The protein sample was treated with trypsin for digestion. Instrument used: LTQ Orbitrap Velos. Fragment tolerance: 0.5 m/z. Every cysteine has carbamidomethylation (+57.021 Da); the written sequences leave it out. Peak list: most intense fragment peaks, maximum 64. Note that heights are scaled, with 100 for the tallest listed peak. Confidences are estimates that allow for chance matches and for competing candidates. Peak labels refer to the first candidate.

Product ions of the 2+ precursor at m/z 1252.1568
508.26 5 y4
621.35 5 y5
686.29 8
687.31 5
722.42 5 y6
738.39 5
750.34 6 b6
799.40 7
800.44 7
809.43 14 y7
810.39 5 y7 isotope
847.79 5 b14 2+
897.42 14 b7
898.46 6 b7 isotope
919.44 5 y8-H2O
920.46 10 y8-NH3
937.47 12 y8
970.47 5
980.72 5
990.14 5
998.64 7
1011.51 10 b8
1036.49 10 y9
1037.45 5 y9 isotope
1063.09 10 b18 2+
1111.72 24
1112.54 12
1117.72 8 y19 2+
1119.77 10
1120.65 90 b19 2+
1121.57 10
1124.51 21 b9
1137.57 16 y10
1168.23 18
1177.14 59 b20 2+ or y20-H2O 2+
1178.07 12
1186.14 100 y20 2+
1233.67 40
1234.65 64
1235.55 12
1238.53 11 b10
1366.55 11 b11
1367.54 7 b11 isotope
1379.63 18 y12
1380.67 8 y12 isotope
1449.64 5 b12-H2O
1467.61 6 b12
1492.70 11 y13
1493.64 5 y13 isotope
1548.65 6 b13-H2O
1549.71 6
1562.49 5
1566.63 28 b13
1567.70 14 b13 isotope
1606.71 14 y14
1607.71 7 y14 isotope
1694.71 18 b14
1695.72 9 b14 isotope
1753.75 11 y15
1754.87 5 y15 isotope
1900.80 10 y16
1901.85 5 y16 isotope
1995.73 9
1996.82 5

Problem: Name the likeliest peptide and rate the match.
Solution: {"K[+4.0251]HFGEFFNLNQTVQSTIEDIK[+4.0251]": 0.99}

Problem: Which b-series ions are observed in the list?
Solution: b6, b7, b8, b9, b10, b11, b12, b13, b14, b18 and b19.

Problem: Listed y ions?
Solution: y4, y5, y6, y7, y8, y9, y10, y12, y13, y14, y15, y16, y19 and y20.

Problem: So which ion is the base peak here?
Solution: The peak at m/z 1186.14 is the ion y20 2+, which here means the last 20 residues (HFGEFFNLNQTVQSTIEDIK), charge 2+.

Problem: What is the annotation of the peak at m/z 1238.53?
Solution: At m/z 1238.53: b10, corresponding to the first 10 residues (KHFGEFFNLN), charge 1+.